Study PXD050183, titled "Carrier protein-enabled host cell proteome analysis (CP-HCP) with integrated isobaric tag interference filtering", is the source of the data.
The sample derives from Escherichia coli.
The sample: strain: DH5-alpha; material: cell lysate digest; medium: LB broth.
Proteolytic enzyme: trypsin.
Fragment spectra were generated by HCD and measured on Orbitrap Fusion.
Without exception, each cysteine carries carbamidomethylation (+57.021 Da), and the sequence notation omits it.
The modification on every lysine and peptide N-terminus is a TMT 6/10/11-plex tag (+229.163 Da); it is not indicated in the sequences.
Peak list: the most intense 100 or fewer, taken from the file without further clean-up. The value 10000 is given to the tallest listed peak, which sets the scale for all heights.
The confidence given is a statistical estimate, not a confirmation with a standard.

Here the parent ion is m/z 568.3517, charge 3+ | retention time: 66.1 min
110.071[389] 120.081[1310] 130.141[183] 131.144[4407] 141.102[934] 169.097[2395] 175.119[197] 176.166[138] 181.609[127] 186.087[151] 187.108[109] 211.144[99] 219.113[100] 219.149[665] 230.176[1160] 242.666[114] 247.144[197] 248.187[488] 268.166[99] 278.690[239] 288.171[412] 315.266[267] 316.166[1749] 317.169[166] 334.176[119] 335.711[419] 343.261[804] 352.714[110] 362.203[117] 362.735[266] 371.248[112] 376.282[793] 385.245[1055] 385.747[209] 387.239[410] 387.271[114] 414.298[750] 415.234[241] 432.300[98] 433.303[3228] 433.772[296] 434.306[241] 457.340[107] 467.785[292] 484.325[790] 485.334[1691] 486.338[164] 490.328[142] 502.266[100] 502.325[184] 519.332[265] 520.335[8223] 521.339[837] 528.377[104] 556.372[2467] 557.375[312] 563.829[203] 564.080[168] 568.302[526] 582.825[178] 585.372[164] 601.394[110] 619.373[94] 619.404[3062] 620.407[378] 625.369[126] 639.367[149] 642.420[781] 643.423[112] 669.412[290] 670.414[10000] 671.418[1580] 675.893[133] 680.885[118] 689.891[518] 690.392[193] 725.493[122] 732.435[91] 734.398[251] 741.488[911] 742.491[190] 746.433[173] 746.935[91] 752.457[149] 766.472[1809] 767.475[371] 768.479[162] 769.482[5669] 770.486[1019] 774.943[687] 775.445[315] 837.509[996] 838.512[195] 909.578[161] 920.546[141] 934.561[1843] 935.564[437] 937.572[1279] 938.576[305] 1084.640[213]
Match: IAAANVPAFVSGK
Conf.: 0.99
Formula: C73[13C]8H133N17[15N]2O20
Calculated mass: 1702.0183 Da
Error: +8.8 ppm
Intensity explained: 84%
Cleavages seen: 12 of 12
Species: Escherichia coli
Order taken from the database: none
Fragment annotation: b5 = 670.41; y3 = 520.34; b6 = 769.48; reporter ion = 131.14; y2 = 433.30; y4 = 619.40; b4 = 556.37; int. PA = 169.10; y7 = 934.56; y5 = 766.47; int. PAF = 316.17; b3 = 485.33; b5 M+1 = 671.42; immonium F = 120.08; b8 = 937.57; b6 M+1 = 770.49; y6 = 837.51; int. PA-CO = 141.10; a6 = 741.49; y3 M+1 = 521.34; b1 = 343.26; y1 = 376.28; a5 = 642.42; b2 = 414.30; int. FV-CO = 219.15; y7 M+1 = 935.56; y4 M+1 = 620.41; y5 M+1 = 767.48; b4 M+1 = 557.38; b8 M+1 = 938.58; y7 2+ = 467.79; a1 = 315.27; y2 M+1 = 434.31; b9 = 1084.64; int. FV = 247.14; y6 M+1 = 838.51; a6 M+1 = 742.49; y3-H2O = 502.33; reporter ion = 130.14; int. PAF M+1 = 317.17; b3 M+1 = 486.34; y5 M+2 = 768.48; a8 = 909.58; int. AN = 186.09; b6-NH3 = 752.46; b8-NH3 = 920.55; int. FVS = 334.18; y12 2+ = 680.89; a5 M+1 = 643.42; y4-H2O = 601.39; int. VS = 187.11; a3 = 457.34; a4 = 528.38; int. AF = 219.11; int. VPA = 268.17